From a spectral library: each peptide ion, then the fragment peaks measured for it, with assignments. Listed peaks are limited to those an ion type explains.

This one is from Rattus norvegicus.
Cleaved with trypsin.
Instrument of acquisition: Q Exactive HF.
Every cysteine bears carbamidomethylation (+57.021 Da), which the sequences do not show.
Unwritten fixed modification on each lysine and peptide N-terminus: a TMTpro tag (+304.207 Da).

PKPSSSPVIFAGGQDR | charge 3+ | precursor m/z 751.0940
175.119 27 y1
305.214 12 cleaved tag
417.788 23 b2^2
532.247 11 y5
603.284 14 y6
806.574 10 a2
863.436 25 y8
1059.559 49 y10
1105.686 12 b5
1146.590 16 y11
1164.723 12 a6
1174.707 10 b6-18
1192.718 29 b6
1233.622 12 y12
1320.655 8 y13
1360.844 12 a8
1388.839 38 b8
1417.707 100 y14
1648.991 9 b10
Match confidence: near certain

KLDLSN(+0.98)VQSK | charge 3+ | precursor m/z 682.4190
305.215 20 cleaved tag
451.320 28 y1
538.352 35 y2
666.411 35 y3
737.516 15 b1
765.479 31 y4
880.506 12 y5
965.627 64 b3
967.538 18 y6
1080.622 30 y7
1280.771 100 b6
1308.734 11 y9
1379.839 23 b7
Match confidence: near certain

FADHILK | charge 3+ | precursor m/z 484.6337
110.071 100 imm(H)
120.081 8 imm(F)
305.214 9 cleaved tag
451.320 31 y1
452.282 6 b1
523.320 5 b2
564.404 40 y2
638.347 82 b3
677.488 9 y3
747.411 14 a4
757.395 4 b4-18
775.406 38 b4
888.489 3 b5
Match confidence: near certain

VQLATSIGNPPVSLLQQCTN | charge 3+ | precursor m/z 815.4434
217.082 10 y2-17
234.091 9 int CT-28
234.108 29 y2
242.150 9 int QL
257.125 9 int QQ
262.086 16 int CT
294.182 33 int PPV
381.214 19 int PPVS
394.139 16 y3
404.283 24 b1
494.297 18 int PPVSL
504.188 10 y4-18
532.342 66 b2
607.381 25 int PPVSLL
645.426 95 b3
716.463 100 b4
799.500 33 b5-18
817.510 55 b5
886.532 97 b6-18
904.542 50 b6
999.616 38 b7-18
1017.626 20 b7
1074.649 42 b8
1160.695 14 a9
1171.665 28 b9-17
1188.688 95 b9
1239.607 10 y11-17
1256.631 23 y11
1285.742 10 b10
1551.871 11 b13-17
Match confidence: near certain